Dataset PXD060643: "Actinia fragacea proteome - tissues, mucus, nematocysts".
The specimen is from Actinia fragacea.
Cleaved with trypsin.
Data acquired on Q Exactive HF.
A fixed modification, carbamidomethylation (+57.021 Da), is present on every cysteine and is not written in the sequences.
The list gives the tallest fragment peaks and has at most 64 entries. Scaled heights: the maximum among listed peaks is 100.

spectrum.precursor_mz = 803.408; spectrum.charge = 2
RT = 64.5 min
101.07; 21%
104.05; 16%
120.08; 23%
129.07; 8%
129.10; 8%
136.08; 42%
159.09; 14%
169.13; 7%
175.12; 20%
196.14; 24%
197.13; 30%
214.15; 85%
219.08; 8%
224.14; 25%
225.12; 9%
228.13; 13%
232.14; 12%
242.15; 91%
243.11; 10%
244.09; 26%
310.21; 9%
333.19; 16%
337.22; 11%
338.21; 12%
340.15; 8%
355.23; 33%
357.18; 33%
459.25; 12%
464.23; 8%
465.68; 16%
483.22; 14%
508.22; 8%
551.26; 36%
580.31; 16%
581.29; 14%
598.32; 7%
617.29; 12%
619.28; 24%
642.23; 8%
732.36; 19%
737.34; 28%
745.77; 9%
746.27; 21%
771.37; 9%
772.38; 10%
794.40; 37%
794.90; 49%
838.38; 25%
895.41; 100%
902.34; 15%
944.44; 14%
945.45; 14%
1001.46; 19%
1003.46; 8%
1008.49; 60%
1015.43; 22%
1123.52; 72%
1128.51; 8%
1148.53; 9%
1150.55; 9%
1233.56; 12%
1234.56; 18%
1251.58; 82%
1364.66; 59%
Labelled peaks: 175.12 is y1; 232.14 is y2; 333.19 is y3; 464.23 is y4; 551.26 is y5; 737.34 is y6; 838.38 is y7; 895.41 is y8; 1008.49 is y9; 1123.52 is y10; 1251.58 is y11; 1364.66 is y12; 242.15 is b2; 355.23 is b3; 598.32 is b5; 1233.56 is y11-18; 1234.56 is y11-17; 617.29 is y11-18^2+; 224.14 is b2-18; 225.12 is b2-17; 337.22 is b3-18; 338.21 is b3-17; 580.31 is b5-18; 581.29 is b5-17; 101.07 is a1; 214.15 is a2; 794.40 is p-18^2+; 794.90 is p-17^2+; 219.08 is int. SM; 244.09 is int. QD; 357.18 is int. IQD; 104.05 is immonium M; 159.09 is immonium W
Best match: QLIQDLGTWSMTGR - 99%
Modified residues: none; Monoisotopic mass: 1604.7981 Da; From protein: Endothelin-converting enzyme 1-like (LOC116294768, A0A6P8HST7); Measured neutral mass: 1604.801 Da; Order not fixed by the main ion series: Q1-L2
Likely interfering peptide: NMHGDSPYLIMFGPDICGPGTK, charge 3, m/z 803.03; its peaks: 459.25 is y5; 619.28 is y6; 642.23 is b6; 902.34 is b8; 944.44 is y9; 1001.46 is y10; 1015.43 is b9; 1128.51 is b10; 1148.53 is y11